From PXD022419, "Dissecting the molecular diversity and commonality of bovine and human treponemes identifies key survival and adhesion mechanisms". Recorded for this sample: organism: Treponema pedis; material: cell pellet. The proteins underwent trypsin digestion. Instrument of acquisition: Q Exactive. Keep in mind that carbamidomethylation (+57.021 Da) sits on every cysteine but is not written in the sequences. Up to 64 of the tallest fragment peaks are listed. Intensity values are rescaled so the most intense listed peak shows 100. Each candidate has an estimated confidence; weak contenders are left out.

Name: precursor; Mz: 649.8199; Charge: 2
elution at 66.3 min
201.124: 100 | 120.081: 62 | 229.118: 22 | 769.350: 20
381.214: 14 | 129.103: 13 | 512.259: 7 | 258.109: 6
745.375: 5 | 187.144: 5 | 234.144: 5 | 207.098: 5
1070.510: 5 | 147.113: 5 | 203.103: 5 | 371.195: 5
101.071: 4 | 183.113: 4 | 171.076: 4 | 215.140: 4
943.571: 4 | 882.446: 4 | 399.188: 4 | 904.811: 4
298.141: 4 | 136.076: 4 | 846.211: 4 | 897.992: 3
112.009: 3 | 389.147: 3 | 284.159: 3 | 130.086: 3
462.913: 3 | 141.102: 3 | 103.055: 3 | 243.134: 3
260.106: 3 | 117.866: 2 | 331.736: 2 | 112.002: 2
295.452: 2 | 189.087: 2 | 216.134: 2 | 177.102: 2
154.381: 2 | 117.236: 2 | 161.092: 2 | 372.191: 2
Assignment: DLSTIEQMFSK, secure
Molecular formula: C56H91N13O20S
Calculated mass: 1297.6224 Da
Matched intensity: 82%
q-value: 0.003
From protein: HPr kinase/phosphorylase (hprK, S6A2R6)
Location: 80-90
Cleavage: one end was not made by the enzyme
Peak identities: {"a2+": 201.124, "immonium F": 120.081, "b2+": 229.118, "y6+": 769.350, "y3+": 381.214, "y1-H2O+": 129.103, "y4+": 512.259, "internal EQ": 258.109, "internal TI-CO": 187.144, "y2+": 234.144, "y9+": 1070.510, "y1+": 147.113, "internal IEQ": 371.195, "immonium Q": 101.071, "internal ST-H2O": 171.076, "internal TI": 215.140, "y7+": 882.446, "b4-H2O+": 399.188, "b3-H2O+": 298.141, "internal EQM": 389.147, "y1-NH3+": 130.086, "internal IE": 243.134, "internal QM": 260.106, "internal ST": 189.087, "y2-H2O+": 216.134, "internal ST-CO": 161.092}